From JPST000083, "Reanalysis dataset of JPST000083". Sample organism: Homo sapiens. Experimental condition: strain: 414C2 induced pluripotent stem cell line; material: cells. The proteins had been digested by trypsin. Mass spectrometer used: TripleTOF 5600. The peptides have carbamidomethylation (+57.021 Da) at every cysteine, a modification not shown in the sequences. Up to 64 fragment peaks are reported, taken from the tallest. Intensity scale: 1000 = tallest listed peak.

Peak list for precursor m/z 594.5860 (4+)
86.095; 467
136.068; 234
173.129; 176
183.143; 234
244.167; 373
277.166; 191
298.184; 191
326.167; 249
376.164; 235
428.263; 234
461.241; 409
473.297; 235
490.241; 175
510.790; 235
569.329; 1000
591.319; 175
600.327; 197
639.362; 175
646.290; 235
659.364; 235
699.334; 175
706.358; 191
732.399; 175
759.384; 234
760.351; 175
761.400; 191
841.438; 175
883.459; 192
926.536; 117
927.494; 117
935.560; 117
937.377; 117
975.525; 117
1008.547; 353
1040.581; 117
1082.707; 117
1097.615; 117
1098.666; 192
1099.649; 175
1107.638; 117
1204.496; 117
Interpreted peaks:
y2 +PK: 244.17
y5 +PDI: 569.33
y6 +Y: 732.40
y8 +YL: 1008.55
b6: 646.29
b7 +I: 759.38
L/I immonium: 86.10
Candidate peptides:
#1 IMDATNILVSPLVYLYPDIPK (0.90)
Modifications: none
Formula: C112H179N23O31S
Calculated mass: 2374.2858 Da
Mass error: +12.2 ppm
Intensity explained: 31%
Bond coverage: 6 of 20
Source protein: Signal transducer and activator of transcription 3 (STAT3, P40763)
Residues: 659-679
Residues whose order the peaks leave open: I1-N6, L8-V13, Y14-L15, P17-I19, P20-K21